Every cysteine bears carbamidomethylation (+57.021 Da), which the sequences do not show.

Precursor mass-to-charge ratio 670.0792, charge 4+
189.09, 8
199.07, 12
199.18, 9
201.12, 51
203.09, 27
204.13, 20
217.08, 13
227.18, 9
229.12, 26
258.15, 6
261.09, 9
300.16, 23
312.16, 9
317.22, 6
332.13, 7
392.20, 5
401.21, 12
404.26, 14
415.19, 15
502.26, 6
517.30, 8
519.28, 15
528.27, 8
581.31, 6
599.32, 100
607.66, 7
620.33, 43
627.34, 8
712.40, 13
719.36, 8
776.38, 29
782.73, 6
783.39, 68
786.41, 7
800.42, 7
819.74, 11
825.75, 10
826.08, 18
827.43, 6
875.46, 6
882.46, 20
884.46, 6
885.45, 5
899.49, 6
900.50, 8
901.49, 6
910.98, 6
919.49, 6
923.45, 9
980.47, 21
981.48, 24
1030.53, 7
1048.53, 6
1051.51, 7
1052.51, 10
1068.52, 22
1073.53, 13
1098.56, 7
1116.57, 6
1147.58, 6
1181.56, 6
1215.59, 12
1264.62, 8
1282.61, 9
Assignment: AMESLSEETKKDIFGEVYTDSIGK [very high]
Chemical formula: C116H185N27O43S; Calculated monoisotopic mass: 2676.2840 Da; Precursor mass error: +1.4 ppm; Backbone bonds with an ion: 12 of 23; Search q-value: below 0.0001
Explained peaks: 783.39 y7, 620.33 y6, 203.09 b2, 1068.52 y10, 882.46 y8, 204.13 y2, 826.08 y22+++ iso1, 519.28 y5, 1073.53 y19++, 1215.59 y11, 825.75 y22+++, 332.13 b3, 786.41 y14++, 782.73 y21+++, 317.22 y3, 258.15 internal-SIG, 392.20 y7++

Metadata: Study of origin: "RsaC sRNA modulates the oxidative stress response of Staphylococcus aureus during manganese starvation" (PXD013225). Sample from Staphylococcus aureus. Sample conditions: material: cytoplasmic proteins; method: label-free nanoLC-MS/MS. The proteins underwent trypsin digestion.